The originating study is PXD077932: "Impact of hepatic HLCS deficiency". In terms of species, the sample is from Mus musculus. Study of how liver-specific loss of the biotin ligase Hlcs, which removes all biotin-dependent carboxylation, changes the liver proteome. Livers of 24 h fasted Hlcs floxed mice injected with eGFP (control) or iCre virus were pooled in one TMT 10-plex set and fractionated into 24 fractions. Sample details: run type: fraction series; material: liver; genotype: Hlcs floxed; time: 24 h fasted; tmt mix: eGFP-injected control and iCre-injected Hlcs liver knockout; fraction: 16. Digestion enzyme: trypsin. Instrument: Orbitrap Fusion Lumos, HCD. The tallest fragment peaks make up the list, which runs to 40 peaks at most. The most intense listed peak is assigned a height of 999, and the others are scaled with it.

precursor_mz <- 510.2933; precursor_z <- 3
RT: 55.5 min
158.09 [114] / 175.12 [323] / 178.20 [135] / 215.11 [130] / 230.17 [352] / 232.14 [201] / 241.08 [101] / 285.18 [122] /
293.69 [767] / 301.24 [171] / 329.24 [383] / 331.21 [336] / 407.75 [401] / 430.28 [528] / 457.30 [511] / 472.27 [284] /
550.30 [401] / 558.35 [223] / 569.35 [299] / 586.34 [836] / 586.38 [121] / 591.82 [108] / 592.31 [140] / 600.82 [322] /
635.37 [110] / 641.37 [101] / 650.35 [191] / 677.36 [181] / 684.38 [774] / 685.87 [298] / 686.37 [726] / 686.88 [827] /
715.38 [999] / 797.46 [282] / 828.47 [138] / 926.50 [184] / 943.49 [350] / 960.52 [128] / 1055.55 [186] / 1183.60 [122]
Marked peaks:
158.09,y1-NH3
175.12,y1
215.11,y2-NH3
230.17,whole tag
232.14,y2
285.18,y5-NH3^2
293.69,y5^2
301.24,a1
329.24,b1
331.21,y3
407.75,y7^2
430.28,y4
457.30,b2
472.27,y8^2
550.30,b7^2
558.35,a3
569.35,y5-NH3
586.34,b3
586.38,y5
591.82,y10-H2O^2
592.31,y10-NH3^2
600.82,y10^2
684.38,y6-NH3
715.38,b4
797.46,y7-NH3
828.47,b5
926.50,y8-NH3
943.49,b6
1055.55,y9-NH3
1183.60,y10-NH3
Possible peptides:
- [+229.1629]-VQEEIDRVVGR, 99%
Modifications: a TMT 6/10/11-plex tag on the N-terminus
Monoisotopic mass: 1527.8572 Da
Matched intensity: 78%
Backbone bonds with an ion: 10 of 10
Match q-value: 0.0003
Order not shown by the fragments: none